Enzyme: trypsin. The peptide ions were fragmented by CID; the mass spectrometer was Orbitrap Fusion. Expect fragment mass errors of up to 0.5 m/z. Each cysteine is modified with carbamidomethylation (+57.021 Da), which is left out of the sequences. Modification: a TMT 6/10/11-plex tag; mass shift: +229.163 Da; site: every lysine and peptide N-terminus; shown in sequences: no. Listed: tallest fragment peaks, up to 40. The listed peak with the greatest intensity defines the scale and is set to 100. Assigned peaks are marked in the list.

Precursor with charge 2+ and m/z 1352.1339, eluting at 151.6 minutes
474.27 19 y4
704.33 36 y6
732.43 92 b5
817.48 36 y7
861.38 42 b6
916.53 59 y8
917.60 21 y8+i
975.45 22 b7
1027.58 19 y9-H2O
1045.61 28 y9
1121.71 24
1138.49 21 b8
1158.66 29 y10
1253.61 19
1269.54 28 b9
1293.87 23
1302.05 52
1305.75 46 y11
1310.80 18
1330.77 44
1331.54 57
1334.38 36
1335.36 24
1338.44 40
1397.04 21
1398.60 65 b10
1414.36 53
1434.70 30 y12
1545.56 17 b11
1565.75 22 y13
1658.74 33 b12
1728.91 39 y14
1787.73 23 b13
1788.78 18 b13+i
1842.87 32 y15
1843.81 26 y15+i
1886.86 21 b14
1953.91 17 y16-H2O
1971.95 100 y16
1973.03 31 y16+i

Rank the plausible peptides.
1. NSEGDENYMEFLEVLTEGLER (prob. 99%)

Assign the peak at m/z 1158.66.
Peak at m/z 1158.66, assigned y10: the last 10 residues (LEVLTEGLER), charge 1+.

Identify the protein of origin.
Solute carrier family 12 member 4 (SLC12A4, Q9UP95), residues 1049 to 1069.

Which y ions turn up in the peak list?
y4, y6, y7, y8, y9, y10, y11, y12, y13, y14, y15 and y16.

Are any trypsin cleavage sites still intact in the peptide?
None present.